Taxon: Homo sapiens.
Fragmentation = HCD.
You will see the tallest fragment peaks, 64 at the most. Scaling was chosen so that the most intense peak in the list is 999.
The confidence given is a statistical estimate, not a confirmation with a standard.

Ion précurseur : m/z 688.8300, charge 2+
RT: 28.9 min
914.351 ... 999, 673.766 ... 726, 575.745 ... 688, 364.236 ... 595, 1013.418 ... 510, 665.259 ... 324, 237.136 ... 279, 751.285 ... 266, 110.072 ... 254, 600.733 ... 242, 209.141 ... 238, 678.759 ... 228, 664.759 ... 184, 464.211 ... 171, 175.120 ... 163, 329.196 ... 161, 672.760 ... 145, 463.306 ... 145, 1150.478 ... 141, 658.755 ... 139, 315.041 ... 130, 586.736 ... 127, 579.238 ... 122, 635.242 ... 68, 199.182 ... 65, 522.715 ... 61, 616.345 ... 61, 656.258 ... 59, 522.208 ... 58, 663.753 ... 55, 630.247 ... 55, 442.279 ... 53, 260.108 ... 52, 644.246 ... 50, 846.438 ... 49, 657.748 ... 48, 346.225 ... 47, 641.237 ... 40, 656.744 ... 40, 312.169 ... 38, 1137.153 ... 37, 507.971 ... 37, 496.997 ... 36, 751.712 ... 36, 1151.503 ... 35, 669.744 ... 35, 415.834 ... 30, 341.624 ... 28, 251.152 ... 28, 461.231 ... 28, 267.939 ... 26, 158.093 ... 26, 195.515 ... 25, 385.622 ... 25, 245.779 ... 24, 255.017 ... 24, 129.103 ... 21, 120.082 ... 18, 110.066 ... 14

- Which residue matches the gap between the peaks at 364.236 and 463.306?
  It works out to 99.070, which fits valine (V) (residue mass 99.068).

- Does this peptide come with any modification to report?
  The answer is no.

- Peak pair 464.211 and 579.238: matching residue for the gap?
  Here the gap is 115.027, a match for aspartate (D) with its residue mass of 115.027.

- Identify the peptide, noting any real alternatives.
  - IIHVYGDDSSDR, probability 0.99

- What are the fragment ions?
  y1 = 175.120 | y4 = 464.211 | y5 = 579.238 | y7 = 751.285 | y8 = 914.351 | y9 = 1013.418 | y10 = 1150.478 | y10++ = 575.745 | b3 = 364.236 | b4 = 463.306 | y1-NH3 = 158.093 | b3-H2O = 346.225 | a2 = 199.182 | HV-CO internal = 209.141 | HV internal = 237.136 | IH internal = 251.152 | H immonium = 110.072

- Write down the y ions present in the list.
  y1, y4, y5, y7, y8, y9 and y10.

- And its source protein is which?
  C-Jun-amino-terminal kinase-interacting protein 3 (MAPK8IP3, Q9UPT6), residues 1203 to 1214.